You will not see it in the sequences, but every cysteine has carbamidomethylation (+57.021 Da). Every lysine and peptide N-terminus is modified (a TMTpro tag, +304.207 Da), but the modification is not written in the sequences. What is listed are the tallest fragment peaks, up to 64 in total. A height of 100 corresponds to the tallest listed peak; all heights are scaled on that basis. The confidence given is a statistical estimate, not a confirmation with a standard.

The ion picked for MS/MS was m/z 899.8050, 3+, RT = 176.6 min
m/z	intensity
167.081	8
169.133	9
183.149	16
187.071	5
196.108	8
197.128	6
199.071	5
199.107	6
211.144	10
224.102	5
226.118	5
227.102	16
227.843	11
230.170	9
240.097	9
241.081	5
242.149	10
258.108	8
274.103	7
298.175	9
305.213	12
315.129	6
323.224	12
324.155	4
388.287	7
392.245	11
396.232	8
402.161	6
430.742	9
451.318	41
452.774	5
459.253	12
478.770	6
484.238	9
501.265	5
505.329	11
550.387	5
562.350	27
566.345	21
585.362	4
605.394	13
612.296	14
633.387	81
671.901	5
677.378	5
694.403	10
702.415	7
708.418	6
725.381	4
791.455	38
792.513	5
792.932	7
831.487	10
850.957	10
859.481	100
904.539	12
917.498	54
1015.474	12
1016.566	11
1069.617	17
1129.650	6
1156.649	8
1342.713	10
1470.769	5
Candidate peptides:
#1 SLGAPEPLSGEQLVGS[Phospho]PQDK [confident, 99%]
Monoisotopic mass: 2696.3919 Da
Intensity explained: 80%
Backbone bonds with an ion: 14 of 19
Measured neutral mass: 2696.393 Da
Stretches of unproven order: P5-E6, P7-L8, G10-E11, L13-V14, G15-S16
Peak annotations: y1 451.318 | y2 566.345 | y3 694.403 | y4 791.455 | y4(2+) 396.232 | y6 1015.474 | b1 392.245 | b2 505.329 | b3 562.350 | b4 633.387 | b6 859.481 | b8 1069.617 | b9 1156.649 | b11 1342.713 | b12 1470.769 | y3-NH3 677.378 | y5-H3PO4(2+) 430.742 | y6-H3PO4 917.498 | y6-H3PO4(2+) 459.253 | y7-H3PO4 1016.566 | y8-H3PO4 1129.650 | a4 605.394 | a6 831.487 | int PL-CO 183.149 | int GE 187.071 | int PE-CO 199.107 | int PL 211.144 | int PQ 226.118 | int PE 227.102 | int EQ-H2O 240.097 | int QL 242.149 | int EQ 258.108 | int SGE 274.103 | int PLS 298.175 | int GEQ 315.129 | int PEP 324.155 | int SGEQ 402.161 | int PLSGE 484.238 | int PLSGEQ 612.296 | intact tag 305.213

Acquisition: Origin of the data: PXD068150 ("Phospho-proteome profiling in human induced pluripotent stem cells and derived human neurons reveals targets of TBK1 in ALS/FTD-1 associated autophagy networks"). The material is from Homo sapiens. Recorded for this sample: method: TMTpro 18-plex, Orbitrap HCD MS2. The proteins underwent trypsin digestion. Frag. method: HCD.